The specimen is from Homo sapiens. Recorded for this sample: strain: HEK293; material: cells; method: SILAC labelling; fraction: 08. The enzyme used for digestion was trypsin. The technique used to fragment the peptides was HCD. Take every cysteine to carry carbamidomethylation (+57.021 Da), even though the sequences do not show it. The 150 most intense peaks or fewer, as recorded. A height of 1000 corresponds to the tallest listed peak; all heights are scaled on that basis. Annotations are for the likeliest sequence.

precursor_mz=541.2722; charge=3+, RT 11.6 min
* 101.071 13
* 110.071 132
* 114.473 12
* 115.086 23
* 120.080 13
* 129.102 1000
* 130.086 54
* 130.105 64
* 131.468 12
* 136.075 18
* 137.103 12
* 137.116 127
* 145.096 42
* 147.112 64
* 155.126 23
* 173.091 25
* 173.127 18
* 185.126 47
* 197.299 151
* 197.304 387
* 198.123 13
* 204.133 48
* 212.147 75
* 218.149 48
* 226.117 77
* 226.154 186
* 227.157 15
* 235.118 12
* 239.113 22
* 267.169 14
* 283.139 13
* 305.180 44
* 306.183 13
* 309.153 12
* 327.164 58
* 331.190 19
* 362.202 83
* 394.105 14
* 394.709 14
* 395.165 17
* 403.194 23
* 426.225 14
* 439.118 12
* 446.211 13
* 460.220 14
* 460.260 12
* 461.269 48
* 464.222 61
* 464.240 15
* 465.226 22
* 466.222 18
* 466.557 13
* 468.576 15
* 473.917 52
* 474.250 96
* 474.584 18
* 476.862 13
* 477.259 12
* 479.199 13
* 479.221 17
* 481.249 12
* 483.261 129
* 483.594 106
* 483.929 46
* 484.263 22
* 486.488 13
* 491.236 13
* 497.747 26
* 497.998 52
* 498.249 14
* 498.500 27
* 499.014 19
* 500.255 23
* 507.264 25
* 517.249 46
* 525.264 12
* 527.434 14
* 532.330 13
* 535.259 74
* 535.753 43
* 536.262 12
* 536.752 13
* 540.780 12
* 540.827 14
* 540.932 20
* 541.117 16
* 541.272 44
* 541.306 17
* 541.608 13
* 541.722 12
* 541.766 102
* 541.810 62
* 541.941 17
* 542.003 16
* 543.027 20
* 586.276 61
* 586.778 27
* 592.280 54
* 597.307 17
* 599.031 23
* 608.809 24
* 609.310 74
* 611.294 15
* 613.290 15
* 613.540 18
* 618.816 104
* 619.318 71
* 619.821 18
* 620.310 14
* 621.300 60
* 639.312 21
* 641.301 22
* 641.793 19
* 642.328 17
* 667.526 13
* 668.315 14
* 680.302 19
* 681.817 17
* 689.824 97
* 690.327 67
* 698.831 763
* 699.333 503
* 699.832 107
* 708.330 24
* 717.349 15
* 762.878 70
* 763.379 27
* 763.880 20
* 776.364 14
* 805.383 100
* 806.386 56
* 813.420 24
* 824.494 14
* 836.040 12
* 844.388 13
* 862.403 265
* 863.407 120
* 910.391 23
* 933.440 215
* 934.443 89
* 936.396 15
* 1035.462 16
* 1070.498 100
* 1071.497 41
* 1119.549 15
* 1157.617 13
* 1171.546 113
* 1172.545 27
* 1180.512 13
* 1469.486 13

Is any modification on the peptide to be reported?
Modifications to report: none.

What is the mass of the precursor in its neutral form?
Applying (m/z − 1.00728) × 3 yields 1620.795 Da.

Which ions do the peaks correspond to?
y1 +K 147.112
y2 +A 218.149
y3 +S 305.180
y4 +G 362.202
y5 +V 461.269
y6 +C 621.300
y7 +S 708.330
y8 +P 805.383
y8²⁺ 403.194
y9 +G 862.403
y10 +A 933.440
y11 +H 1070.498
y11²⁺ 535.753
y12 +T 1171.546
y12²⁺ 586.276
y14²⁺ +PQ 698.831
y14³⁺ 466.222
y15²⁺ +K 762.878
b2 +PK 226.154
y1-H2O 129.102
y1-NH3 130.086
y4-NH3²⁺ 173.091
y9-H2O 844.388
y13-H2O²⁺ 641.301
y13-NH3²⁺ 641.793
y14-H2O²⁺ 689.824
prec³⁺ 541.272
int PQ-CO 198.123
int PQ 226.117
int TH 239.113
int PQT-H2O 309.153
int PQT 327.164
int PQTH 464.222
int PQTHA 535.259
int PQTHAG 592.280
imm(Q) 101.071
imm(H) 110.071
y1-H2O iso1 130.105
b2 iso1 227.157
y3 iso1 306.183
int PQTH iso1 465.226
y14³⁺ iso1 466.557
int PQTHA iso1 536.262
prec³⁺ iso1 541.608
y12²⁺ iso1 586.778
y14-H2O²⁺ iso1 690.327
y14²⁺ iso1 699.333
y14²⁺ iso2 699.832
y15²⁺ iso1 763.379
y15²⁺ iso2 763.880
y8 iso1 806.386
y9 iso1 863.407
y10 iso1 934.443
y11 iso1 1071.497
y12 iso1 1172.545

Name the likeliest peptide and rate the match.
PKPQTHAGPSCVGSAK, probability 99%